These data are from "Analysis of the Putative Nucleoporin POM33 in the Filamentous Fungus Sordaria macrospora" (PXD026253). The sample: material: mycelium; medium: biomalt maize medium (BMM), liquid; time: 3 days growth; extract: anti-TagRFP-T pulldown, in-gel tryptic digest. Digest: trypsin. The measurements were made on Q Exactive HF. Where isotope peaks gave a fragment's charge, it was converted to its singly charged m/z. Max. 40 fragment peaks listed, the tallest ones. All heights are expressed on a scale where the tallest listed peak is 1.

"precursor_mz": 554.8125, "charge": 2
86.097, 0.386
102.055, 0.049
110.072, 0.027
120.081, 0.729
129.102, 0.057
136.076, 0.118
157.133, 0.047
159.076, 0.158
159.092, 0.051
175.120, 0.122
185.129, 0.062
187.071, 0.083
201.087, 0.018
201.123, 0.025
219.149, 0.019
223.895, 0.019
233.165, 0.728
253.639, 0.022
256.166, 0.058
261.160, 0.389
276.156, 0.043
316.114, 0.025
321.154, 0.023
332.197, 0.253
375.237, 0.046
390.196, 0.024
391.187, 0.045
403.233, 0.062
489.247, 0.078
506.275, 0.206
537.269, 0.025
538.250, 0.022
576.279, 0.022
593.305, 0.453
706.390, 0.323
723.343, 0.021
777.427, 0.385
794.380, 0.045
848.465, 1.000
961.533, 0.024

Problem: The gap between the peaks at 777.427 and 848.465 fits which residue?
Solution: The difference is 71.038, which corresponds to alanine (A), residue mass 71.037.

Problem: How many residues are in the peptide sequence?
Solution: 10 residues in total.

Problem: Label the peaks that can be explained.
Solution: [(848.465, "y8"), (120.081, "immonium F"), (233.165, "a2"), (593.305, "y5"), (261.160, "b2"), (86.097, "immonium L/I"), (777.427, "y7"), (706.390, "y6"), (332.197, "b3"), (506.275, "y4"), (175.120, "y1"), (136.076, "immonium Y"), (489.247, "y4-NH3"), (185.129, "internal LA"), (403.233, "b4"), (256.166, "internal LAA"), (157.133, "internal LA-CO"), (375.237, "a4"), (201.123, "internal IS"), (321.154, "y2-NH3"), (576.279, "y5-NH3")]

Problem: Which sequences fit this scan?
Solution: FLAAISPAYR, very strong, 99%

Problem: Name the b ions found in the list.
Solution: b2, b3 and b4.

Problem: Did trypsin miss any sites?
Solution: No missed sites.

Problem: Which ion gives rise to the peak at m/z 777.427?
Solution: What appears at m/z 777.427 is y7, namely the last 7 residues (AISPAYR), charge 1+.

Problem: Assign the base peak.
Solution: The signal at m/z 848.465 is annotated y8: the last 8 residues (AAISPAYR), charge 1+.